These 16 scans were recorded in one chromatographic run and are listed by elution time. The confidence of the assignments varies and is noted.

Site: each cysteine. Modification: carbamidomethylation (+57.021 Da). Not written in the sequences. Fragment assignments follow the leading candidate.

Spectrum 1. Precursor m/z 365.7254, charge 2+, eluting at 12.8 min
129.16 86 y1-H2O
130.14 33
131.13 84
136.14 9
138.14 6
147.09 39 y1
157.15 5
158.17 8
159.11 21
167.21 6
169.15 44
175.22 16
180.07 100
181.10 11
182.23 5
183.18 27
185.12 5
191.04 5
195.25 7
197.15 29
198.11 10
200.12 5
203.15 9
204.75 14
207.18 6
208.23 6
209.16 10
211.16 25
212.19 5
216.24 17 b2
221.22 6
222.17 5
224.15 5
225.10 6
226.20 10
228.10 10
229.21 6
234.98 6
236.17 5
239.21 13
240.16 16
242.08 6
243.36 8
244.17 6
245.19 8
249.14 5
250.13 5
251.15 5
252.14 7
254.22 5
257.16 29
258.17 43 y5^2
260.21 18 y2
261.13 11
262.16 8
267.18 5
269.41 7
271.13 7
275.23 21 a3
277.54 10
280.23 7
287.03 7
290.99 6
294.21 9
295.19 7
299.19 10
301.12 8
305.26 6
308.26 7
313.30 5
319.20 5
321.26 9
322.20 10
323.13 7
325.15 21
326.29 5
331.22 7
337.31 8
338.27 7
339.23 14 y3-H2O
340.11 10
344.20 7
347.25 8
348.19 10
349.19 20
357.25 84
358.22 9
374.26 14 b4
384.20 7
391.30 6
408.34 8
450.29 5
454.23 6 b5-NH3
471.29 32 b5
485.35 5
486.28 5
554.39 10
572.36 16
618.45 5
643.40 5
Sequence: KSSAPLK (35%); KVGDALK (10%); VKEGGLK (5%)
The evidence is split between these peptides.
Precursor neutral mass: 729.436 Da

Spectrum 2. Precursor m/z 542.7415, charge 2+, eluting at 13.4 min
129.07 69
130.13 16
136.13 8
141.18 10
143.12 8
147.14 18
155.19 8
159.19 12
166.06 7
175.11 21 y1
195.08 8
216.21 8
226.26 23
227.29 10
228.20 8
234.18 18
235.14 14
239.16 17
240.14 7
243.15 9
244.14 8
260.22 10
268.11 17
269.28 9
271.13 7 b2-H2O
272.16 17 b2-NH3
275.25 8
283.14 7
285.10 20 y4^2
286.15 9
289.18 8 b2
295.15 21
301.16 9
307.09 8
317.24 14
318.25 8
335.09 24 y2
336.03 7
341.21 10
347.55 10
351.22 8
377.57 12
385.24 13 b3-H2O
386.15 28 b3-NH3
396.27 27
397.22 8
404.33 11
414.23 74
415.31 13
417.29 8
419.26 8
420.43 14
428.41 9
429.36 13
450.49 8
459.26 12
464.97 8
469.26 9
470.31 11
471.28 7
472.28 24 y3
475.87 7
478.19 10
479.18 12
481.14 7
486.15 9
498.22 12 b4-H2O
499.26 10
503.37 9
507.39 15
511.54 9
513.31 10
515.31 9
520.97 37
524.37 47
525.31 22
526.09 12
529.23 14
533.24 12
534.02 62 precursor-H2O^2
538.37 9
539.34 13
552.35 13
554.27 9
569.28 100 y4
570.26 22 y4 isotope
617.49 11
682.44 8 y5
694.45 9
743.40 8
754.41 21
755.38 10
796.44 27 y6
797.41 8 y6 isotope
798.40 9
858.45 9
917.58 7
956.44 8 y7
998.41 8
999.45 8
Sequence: QCNLPHCR (99%)
Bond coverage: 7 of 7
Species: Homo sapiens
Precursor neutral mass: 1083.468 Da

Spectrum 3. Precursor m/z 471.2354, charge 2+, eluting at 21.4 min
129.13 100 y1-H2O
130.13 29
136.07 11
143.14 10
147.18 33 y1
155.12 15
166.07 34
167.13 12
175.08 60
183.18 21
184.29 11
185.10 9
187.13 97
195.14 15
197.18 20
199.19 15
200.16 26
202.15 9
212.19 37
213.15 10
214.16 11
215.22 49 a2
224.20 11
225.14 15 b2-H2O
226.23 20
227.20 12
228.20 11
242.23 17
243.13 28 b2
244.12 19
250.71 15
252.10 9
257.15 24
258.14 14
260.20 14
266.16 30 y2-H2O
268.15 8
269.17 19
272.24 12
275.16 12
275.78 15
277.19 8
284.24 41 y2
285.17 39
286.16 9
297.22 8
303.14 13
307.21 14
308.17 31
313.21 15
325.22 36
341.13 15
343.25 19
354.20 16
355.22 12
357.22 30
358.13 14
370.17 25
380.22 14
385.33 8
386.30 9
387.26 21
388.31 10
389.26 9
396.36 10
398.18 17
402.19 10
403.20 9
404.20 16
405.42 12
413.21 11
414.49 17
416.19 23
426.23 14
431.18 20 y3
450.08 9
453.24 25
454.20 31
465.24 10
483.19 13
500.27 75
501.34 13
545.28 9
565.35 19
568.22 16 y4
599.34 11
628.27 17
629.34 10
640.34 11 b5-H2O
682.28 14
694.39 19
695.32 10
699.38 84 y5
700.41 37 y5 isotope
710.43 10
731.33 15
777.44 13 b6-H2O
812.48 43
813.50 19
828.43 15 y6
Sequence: LEMHFHK (99%)
Bond coverage: 6 of 6
Species: Homo sapiens
Precursor neutral mass: 940.456 Da

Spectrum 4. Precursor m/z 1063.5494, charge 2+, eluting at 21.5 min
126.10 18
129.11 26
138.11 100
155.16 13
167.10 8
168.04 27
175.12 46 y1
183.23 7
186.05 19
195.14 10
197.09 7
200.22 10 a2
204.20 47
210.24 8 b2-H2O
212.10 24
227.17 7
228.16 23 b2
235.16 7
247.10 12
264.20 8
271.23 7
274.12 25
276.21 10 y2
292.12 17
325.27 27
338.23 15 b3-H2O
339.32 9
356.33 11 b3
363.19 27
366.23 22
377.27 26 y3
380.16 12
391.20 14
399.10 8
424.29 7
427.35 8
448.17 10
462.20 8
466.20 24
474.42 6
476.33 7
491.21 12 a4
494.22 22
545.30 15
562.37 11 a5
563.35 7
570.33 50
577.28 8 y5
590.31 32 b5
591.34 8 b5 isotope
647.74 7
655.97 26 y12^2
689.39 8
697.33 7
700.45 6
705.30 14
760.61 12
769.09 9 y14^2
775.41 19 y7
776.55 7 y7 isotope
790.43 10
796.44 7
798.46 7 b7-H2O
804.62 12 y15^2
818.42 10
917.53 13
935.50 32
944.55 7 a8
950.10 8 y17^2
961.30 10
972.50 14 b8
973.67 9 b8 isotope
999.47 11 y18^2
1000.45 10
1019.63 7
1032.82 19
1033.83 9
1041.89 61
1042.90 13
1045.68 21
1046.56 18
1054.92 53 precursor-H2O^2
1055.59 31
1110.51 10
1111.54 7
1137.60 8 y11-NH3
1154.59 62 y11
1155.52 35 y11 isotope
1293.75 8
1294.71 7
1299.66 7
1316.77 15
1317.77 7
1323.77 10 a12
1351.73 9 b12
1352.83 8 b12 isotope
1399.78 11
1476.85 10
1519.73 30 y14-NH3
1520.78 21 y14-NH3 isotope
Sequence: KVQYAPERPGPQPTAETTR (99%)
Bond coverage: 12 of 18
Species: Homo sapiens
Precursor neutral mass: 2125.084 Da

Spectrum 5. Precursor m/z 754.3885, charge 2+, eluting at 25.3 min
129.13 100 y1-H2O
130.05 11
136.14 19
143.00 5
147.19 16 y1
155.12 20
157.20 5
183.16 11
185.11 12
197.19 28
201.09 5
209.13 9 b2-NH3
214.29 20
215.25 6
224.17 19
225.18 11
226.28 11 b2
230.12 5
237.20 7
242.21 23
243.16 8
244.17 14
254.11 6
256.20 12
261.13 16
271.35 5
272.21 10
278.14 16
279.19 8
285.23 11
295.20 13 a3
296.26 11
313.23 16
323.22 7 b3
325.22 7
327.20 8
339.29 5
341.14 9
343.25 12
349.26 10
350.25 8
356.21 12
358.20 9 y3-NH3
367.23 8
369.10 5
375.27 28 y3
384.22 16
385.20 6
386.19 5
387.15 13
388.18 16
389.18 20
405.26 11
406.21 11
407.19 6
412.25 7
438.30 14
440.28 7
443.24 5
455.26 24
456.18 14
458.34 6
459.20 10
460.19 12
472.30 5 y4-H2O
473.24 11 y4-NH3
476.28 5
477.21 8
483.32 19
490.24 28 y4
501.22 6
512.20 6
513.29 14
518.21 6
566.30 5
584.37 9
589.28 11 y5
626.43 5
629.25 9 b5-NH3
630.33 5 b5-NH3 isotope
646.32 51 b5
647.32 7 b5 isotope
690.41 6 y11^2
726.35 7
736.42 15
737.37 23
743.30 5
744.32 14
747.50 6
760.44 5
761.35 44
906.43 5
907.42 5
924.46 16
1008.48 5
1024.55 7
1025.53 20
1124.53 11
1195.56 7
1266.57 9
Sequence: KPPWHLCVDVEK (95%)
Bond coverage: 8 of 11
Species: Homo sapiens
Precursor neutral mass: 1506.762 Da

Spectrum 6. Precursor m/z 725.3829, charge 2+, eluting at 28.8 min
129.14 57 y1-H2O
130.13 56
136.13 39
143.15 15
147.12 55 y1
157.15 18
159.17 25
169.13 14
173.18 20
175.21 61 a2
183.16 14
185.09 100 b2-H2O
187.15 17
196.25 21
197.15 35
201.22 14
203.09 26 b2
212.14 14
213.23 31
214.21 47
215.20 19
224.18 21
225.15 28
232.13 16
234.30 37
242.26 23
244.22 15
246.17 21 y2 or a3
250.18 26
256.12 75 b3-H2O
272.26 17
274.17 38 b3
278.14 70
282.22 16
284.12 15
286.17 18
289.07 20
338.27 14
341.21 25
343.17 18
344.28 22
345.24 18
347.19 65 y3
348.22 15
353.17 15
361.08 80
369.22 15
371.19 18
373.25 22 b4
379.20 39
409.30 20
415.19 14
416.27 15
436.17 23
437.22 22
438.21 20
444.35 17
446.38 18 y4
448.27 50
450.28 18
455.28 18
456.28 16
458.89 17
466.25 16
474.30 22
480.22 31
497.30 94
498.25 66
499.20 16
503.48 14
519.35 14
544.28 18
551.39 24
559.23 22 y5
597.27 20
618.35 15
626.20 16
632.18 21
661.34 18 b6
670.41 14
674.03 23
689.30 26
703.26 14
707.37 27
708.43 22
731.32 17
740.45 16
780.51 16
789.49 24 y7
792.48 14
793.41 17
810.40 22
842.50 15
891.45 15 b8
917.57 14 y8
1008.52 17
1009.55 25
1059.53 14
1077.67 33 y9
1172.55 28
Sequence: TTAVCKDDLVTVK (99%)
Bond coverage: 9 of 12
Species: Homo sapiens
Precursor neutral mass: 1448.751 Da

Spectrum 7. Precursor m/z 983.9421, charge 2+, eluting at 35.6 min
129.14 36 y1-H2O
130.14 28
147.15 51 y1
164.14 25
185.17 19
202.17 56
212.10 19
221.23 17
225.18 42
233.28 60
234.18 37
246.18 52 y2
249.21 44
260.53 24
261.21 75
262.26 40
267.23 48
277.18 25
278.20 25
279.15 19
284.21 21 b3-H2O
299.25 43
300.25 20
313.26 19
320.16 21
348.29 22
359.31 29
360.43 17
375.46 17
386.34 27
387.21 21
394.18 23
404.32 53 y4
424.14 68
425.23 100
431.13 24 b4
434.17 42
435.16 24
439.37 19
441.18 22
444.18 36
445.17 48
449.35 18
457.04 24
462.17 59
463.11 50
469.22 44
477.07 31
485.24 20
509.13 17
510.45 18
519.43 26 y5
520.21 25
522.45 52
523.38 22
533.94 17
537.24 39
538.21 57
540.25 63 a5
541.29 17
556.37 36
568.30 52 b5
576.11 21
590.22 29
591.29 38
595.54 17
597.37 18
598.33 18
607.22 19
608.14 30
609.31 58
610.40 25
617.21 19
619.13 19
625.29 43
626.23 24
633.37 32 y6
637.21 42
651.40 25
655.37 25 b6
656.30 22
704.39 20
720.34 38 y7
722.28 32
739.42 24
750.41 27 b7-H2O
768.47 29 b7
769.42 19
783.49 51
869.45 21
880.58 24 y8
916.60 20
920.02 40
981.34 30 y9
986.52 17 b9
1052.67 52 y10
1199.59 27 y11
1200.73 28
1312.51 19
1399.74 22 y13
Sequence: VSDEHSLFATCSNDGTVK (99%)
Bond coverage: 13 of 17
Species: Homo sapiens
Precursor neutral mass: 1965.870 Da

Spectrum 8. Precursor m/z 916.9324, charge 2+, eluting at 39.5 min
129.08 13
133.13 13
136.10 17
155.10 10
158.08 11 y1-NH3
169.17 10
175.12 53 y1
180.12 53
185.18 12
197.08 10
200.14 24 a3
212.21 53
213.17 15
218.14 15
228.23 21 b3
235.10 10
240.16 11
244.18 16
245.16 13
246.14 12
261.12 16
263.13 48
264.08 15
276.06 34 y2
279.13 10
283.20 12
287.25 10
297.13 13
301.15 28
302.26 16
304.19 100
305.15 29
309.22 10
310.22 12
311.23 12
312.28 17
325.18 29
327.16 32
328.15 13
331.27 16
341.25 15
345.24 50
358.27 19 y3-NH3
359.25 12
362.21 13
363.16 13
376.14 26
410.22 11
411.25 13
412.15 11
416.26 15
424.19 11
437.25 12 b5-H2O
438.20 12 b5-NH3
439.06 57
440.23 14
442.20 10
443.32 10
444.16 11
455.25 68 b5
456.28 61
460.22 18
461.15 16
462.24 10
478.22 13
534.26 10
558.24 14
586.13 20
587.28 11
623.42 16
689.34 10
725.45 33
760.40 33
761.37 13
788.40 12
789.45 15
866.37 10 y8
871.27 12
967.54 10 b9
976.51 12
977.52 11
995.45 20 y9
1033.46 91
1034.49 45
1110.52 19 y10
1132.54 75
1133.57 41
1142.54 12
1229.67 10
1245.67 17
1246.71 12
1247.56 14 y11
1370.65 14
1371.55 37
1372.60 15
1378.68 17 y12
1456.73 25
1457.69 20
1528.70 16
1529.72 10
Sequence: LGGQVMHDEFGEGTVTR (95%)
Bond coverage: 8 of 16
Species: Homo sapiens
Precursor neutral mass: 1831.850 Da

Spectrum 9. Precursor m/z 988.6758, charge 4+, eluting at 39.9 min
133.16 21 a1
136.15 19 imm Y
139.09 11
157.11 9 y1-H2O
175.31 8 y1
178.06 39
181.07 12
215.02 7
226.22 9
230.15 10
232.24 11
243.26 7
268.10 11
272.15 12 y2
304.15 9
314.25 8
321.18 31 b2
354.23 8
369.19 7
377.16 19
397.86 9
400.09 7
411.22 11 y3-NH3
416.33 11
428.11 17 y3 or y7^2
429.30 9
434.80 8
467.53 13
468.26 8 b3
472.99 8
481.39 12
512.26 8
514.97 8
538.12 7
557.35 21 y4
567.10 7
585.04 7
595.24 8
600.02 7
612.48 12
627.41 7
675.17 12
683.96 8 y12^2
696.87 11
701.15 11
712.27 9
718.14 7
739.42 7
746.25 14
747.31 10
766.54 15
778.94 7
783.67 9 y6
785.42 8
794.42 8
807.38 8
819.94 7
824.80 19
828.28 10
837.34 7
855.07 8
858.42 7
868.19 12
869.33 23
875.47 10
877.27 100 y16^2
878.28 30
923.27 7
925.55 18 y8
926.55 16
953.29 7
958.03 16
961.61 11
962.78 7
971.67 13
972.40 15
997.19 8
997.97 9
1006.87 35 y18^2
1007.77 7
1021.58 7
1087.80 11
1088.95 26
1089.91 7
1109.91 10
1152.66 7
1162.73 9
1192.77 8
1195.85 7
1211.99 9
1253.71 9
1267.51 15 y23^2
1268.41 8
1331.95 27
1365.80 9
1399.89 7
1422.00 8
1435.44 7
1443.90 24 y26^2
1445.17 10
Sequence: CCFCGEDHPQQGSTLYCVPTSTNQAQAAPEERPR (99%)
Bond coverage: 12 of 33
Species: Homo sapiens
Precursor neutral mass: 3950.674 Da

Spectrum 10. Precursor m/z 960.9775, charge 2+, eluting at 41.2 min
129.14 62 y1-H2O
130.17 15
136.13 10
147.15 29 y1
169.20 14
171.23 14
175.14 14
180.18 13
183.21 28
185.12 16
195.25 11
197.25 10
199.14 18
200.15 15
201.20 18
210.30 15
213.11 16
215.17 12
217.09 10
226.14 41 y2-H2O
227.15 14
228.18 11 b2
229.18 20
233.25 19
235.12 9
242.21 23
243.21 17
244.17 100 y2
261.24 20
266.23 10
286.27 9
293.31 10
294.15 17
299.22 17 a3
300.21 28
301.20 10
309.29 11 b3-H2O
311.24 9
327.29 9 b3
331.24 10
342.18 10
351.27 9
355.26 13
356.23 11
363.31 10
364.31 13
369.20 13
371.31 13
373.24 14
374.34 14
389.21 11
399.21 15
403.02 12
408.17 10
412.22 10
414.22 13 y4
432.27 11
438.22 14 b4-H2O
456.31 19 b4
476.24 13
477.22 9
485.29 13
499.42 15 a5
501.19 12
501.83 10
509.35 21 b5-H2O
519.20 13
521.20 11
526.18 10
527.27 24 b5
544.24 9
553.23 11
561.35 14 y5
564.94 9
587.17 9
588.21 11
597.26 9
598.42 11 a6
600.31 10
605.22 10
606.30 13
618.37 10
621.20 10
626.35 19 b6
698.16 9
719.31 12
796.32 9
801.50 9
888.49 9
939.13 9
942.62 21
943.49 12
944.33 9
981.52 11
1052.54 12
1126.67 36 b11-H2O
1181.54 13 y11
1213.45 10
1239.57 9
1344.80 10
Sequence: KVVEAVNSDSDSEFGIPK (99%)
Bond coverage: 10 of 17
Species: Homo sapiens
Precursor neutral mass: 1919.940 Da

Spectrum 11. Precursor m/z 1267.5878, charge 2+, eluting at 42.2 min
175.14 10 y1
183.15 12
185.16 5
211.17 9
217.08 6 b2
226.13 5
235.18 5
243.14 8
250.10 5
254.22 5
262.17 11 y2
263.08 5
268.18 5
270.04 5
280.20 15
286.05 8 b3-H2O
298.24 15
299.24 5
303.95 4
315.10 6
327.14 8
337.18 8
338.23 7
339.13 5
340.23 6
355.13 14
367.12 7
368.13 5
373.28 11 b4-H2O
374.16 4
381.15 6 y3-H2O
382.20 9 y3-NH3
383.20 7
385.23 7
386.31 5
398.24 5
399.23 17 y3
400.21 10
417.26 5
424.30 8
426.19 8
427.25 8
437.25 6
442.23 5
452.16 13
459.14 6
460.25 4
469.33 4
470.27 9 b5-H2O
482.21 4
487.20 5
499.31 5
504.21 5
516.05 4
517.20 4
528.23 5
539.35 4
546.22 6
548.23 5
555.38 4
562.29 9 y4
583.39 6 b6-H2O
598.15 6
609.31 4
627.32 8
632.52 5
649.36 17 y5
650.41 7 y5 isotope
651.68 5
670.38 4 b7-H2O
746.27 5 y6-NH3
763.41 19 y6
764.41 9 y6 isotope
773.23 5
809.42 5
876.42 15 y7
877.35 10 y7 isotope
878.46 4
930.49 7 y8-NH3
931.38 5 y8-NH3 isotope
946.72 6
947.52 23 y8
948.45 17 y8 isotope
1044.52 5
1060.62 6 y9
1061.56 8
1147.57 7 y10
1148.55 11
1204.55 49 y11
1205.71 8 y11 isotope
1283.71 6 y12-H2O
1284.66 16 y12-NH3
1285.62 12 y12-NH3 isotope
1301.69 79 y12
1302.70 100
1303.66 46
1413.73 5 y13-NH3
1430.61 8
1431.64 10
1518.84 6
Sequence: ESSSPLSSNQSEPGSIALNSYHSR (99%)
Bond coverage: 13 of 23
Species: Homo sapiens
Precursor neutral mass: 2533.161 Da

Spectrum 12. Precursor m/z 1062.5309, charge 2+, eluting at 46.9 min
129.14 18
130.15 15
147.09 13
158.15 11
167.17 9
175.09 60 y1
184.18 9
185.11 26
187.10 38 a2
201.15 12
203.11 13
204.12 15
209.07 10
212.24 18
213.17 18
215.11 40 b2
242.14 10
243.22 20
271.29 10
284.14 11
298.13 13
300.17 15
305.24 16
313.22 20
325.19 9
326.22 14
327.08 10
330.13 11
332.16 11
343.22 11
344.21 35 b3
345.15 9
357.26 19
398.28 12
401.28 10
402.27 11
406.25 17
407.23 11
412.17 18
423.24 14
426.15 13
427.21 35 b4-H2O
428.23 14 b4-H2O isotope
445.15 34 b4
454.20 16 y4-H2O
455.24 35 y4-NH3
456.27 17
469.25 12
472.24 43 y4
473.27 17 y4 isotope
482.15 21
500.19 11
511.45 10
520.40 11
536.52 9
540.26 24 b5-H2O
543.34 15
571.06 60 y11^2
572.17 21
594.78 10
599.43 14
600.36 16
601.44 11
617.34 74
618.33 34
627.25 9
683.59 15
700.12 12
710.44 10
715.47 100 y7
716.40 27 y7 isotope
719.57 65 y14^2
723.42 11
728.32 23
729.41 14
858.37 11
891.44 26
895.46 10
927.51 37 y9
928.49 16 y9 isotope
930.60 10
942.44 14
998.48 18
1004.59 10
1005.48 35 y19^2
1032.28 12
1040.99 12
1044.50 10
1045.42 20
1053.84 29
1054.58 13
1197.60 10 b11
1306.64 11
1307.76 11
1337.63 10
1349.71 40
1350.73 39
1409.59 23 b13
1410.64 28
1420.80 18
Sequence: DVETLEAPEGRPDSGVPSLR (99%)
Bond coverage: 10 of 19
Species: Homo sapiens
Precursor neutral mass: 2123.047 Da

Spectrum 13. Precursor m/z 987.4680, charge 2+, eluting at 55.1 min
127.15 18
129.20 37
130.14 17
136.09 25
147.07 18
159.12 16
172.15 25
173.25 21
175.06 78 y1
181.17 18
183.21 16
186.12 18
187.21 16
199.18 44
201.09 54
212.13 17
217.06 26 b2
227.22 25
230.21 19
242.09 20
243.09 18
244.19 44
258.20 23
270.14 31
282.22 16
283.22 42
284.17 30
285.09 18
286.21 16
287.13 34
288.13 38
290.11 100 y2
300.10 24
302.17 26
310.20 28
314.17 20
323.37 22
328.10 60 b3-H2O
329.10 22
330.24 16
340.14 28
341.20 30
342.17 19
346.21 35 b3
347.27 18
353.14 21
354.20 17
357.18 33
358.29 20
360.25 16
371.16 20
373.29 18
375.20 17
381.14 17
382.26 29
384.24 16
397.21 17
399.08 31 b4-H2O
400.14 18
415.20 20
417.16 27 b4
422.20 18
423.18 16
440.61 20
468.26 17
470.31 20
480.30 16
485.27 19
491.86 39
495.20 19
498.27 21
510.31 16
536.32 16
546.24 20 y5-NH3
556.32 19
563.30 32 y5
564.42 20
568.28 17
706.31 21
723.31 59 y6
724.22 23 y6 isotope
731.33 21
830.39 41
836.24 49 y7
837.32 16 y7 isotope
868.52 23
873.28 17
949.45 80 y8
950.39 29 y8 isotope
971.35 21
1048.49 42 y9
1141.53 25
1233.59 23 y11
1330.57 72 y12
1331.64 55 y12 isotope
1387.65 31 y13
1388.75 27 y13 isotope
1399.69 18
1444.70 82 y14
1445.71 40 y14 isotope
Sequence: ESEALGGPGQVLICASDDR (90%)
Bond coverage: 14 of 18
Species: Homo sapiens
Precursor neutral mass: 1972.921 Da

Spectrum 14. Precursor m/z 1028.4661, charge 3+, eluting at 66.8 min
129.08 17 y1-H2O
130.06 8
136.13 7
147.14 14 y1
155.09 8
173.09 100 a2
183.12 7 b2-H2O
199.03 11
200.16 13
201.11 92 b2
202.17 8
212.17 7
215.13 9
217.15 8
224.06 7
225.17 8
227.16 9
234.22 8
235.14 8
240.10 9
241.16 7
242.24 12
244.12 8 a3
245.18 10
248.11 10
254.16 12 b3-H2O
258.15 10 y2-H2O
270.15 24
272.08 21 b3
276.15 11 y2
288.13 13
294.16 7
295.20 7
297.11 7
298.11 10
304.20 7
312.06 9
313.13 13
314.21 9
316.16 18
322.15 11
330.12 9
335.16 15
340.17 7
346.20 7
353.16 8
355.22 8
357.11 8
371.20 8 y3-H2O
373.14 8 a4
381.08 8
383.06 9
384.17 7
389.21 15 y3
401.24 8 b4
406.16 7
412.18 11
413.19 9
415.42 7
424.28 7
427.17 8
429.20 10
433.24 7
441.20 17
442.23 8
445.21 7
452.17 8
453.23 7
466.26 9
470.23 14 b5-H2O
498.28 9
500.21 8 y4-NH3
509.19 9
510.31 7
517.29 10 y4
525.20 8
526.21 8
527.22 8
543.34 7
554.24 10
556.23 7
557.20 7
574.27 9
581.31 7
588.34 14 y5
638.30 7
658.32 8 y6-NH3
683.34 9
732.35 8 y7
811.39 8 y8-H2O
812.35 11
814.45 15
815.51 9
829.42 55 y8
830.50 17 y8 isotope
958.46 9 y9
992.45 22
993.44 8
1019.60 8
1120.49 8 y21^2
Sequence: SLAESIDEALNCHPSGPMSEEPGSAQLEK (90%)
Bond coverage: 12 of 28
Species: Homo sapiens
Precursor neutral mass: 3082.376 Da

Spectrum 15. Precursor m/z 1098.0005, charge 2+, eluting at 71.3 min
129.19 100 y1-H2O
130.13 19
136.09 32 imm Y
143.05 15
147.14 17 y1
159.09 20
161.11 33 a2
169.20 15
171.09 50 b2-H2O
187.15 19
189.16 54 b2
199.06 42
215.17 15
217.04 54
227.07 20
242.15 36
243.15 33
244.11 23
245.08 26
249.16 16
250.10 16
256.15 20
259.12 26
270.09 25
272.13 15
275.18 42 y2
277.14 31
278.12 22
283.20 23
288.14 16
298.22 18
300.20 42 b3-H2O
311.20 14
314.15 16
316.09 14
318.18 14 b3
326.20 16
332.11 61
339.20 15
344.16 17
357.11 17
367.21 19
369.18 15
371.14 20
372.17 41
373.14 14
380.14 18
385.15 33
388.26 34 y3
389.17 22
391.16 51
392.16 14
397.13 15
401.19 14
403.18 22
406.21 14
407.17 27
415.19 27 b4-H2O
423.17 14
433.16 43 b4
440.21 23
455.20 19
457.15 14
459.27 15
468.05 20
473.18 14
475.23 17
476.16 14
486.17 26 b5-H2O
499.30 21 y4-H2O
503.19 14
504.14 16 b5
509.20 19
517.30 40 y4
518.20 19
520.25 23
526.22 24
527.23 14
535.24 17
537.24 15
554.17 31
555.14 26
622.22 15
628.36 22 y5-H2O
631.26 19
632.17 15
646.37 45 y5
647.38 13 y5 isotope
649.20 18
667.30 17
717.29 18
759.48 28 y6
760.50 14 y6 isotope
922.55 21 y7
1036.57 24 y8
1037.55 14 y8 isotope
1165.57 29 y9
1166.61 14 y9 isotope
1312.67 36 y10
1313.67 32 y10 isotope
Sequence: TSEDASEYFENYIEELKK (99%)
Bond coverage: 14 of 17
Species: Homo sapiens
Precursor neutral mass: 2193.986 Da

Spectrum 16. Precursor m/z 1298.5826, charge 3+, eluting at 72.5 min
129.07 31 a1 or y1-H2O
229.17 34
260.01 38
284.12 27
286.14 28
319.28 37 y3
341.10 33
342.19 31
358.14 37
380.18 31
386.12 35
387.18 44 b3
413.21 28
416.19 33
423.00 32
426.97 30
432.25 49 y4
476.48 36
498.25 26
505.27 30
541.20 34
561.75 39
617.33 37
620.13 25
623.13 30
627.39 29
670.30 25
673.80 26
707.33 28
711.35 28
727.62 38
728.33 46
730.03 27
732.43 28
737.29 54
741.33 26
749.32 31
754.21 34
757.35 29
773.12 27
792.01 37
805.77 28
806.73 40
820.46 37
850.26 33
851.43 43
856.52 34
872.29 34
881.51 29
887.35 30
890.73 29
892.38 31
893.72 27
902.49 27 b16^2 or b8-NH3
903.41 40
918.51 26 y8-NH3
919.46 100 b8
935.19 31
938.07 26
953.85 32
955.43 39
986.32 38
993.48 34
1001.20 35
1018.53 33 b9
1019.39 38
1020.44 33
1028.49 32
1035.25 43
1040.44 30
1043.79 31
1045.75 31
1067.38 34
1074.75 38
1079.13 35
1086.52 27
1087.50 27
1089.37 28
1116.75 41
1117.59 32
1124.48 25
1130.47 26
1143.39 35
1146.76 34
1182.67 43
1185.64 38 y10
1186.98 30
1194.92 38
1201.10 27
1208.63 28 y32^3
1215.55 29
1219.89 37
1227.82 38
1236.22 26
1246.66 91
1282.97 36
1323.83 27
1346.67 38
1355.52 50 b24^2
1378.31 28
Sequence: RDDSNESDVVESLDEIYHTGTFAQIHEMQDLGDK (90%)
Bond coverage: 7 of 33
Species: Homo sapiens
Precursor neutral mass: 3892.726 Da

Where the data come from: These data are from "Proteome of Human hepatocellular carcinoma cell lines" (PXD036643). The sample analysed here came from Homo sapiens. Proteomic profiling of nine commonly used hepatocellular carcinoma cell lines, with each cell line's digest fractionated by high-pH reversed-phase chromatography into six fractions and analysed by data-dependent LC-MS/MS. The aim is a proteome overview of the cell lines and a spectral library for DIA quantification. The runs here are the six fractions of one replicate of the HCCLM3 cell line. Recorded for this sample: run type: fraction series; strain: HCCLM3; material: cultured cells; health: hepatocellular carcinoma; medium: DMEM with 10% fetal bovine serum; extract: whole-cell lysate tryptic peptides, high-pH reversed-phase fractionated; fraction: 3. The proteins had been digested by trypsin. Instrument and fragmentation method: Q Exactive HF, HCD. MS2 resolution: low (0.5 m/z tolerance).